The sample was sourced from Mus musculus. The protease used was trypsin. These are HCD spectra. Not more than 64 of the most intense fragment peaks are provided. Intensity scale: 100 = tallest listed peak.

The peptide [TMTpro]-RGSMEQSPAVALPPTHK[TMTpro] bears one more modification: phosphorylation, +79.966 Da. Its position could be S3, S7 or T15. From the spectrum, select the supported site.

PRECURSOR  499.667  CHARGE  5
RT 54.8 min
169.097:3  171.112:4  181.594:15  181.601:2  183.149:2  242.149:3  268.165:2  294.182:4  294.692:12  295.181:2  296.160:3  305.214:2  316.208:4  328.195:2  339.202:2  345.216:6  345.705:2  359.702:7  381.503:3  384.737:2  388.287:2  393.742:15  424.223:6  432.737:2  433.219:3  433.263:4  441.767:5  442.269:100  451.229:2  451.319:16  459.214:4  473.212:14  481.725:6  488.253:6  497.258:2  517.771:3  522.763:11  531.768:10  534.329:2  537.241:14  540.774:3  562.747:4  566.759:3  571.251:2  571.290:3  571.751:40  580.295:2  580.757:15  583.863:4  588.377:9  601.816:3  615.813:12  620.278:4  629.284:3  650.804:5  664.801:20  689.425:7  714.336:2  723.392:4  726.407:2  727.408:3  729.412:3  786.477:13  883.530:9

S3 carries the modification: [TMTpro]-RGS[Phospho]MEQSPAVALPPTHK[TMTpro]. The assignment to S3 agrees with b_5²⁺ at 473.212 and b_6²⁺ at 537.241, while the assignment to S7 does not. ion(s): y_5²⁺ at 442.269, b_7²⁺ at 580.757 and b_9²⁺ at 664.801 | fits: S3 | does not fit: T15.

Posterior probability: 99%
Ions assigned:
  169.097 int(PA)
  171.112 int(AV)
  242.149 int(AVA)
  268.165 int(PAV)
  294.182 b_3-H3PO4²⁺
  294.692 y_2²⁺
  295.181 y_5³⁺
  296.160 int(PPT)
  305.214 whole tag
  339.202 int(PAVA)
  345.216 y_3²⁺
  359.702 b_4-H3PO4²⁺
  384.737 y_4-H2O²⁺
  393.742 y_4²⁺
  424.223 b_5-H3PO4²⁺
  433.219 int(PPTH)
  433.263 y_5-H2O²⁺
  442.269 y_5²⁺
  451.319 y_1
  473.212 b_5²⁺
  488.253 b_6-H3PO4²⁺
  531.768 b_7-H3PO4²⁺
  534.329 y_7²⁺
  537.241 b_6²⁺
  571.751 b_7-H2O²⁺
  580.295 b_8-H3PO4²⁺
  580.757 b_7²⁺
  583.863 y_8²⁺
  588.377 y_2
  615.813 b_9-H3PO4²⁺
  620.278 b_8-H2O²⁺
  629.284 b_8²⁺
  664.801 b_9²⁺
  689.425 y_3
  714.336 b_10²⁺
  786.477 y_4
  883.530 y_5